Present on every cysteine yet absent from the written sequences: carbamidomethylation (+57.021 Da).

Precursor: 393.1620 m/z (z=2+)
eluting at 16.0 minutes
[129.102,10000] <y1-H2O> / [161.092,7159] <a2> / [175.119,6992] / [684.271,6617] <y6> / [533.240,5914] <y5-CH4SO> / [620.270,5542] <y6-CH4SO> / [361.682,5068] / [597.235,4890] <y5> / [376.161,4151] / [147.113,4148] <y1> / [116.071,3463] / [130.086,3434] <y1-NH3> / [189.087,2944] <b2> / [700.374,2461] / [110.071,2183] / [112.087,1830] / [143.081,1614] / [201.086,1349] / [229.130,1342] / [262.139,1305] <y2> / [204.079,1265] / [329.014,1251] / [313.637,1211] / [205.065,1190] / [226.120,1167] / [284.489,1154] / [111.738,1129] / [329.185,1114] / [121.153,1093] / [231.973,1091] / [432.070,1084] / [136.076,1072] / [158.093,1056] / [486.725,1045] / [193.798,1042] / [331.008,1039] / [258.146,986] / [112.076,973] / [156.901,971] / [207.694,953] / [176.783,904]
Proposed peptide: TSGM[+15.9949]MDK (toss-up); alternatively TSGMM[+15.9949]DK (toss-up)
These differ only in where the modification sits.
Protein match: (rape) hypothetical protein (DARMORV10_A03P32950.1, A0A816WH88); Protein's organism: Brassica napus; Precursor neutral mass: 784.309 Da

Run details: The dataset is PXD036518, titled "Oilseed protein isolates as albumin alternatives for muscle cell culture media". Conditions of this sample: organism: Brassica napus; material: rapeseed protein isolate; extract: alkaline extraction, acid precipitation, soluble at pH 7.2, ultrafiltration 3 kDa. The protease here was trypsin. Acquisition: HCD on Orbitrap Exploris 480.